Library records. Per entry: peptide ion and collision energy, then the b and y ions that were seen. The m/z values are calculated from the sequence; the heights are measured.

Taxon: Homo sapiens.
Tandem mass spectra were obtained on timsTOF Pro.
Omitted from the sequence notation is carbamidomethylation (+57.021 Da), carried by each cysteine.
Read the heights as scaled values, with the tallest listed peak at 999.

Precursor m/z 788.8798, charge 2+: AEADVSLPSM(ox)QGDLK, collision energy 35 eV
272.124 570 b3
387.151 420 b4
432.245 201 y4
486.219 438 b5
560.304 192 y5
573.251 333 b6
686.336 493 b7
707.339 292 y6
783.388 164 b8
794.371 246 y7
891.424 999 y8
1004.508 219 y9
1091.540 356 y10
1190.609 201 y11
1202.536 201 b12

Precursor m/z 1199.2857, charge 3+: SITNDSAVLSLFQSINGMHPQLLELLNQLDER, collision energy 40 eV
419.188 890 y3
531.241 963 b5
689.310 736 b7
774.374 227 y6
788.378 581 b8
887.458 572 y7
901.463 481 b9
1000.542 999 y8
1101.579 826 b11
1129.585 745 y9

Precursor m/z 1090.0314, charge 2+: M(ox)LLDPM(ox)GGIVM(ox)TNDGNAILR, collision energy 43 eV
261.127 999 b2
374.211 689 b3
401.287 348 y3
472.324 598 y4
489.238 704 b4
586.367 439 y5
643.389 636 y6
733.326 598 b6
758.416 492 y7
790.347 325 b7
847.369 507 b8
872.458 538 y8
960.453 961 b9
973.506 409 y9
1059.521 545 b10
1120.542 182 y10
1206.557 409 b11
1219.610 613 y11
1307.604 295 b12

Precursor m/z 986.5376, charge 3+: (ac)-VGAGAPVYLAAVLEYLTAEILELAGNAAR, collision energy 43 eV
270.145 448 b3
327.166 719 b4
398.203 424 b5
431.236 751 y4
488.258 863 y5
559.295 999 y6
672.379 312 y7
757.388 392 b8
801.421 471 y8
867.457 631 y16++
914.505 80 y9
1027.589 743 y10
1156.632 919 y11
1227.669 519 y12
1328.717 280 y13

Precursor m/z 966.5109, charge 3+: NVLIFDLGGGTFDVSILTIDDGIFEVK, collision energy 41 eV
246.181 768 y2
327.203 852 b3
375.224 384 y3
440.287 699 b4
522.292 447 y4
587.355 405 b5
625.337 601 y11++
635.376 818 y5
692.398 692 y6
702.382 545 b6
807.425 776 y7
815.466 650 b7
872.488 880 b8
922.452 887 y8
929.509 328 b9
986.531 419 b10
1013.523 608 y19++
1035.536 440 y9
1087.578 384 b11
1098.575 328 y21++
1136.583 999 y10
1249.667 440 y11
1286.165 419 y24++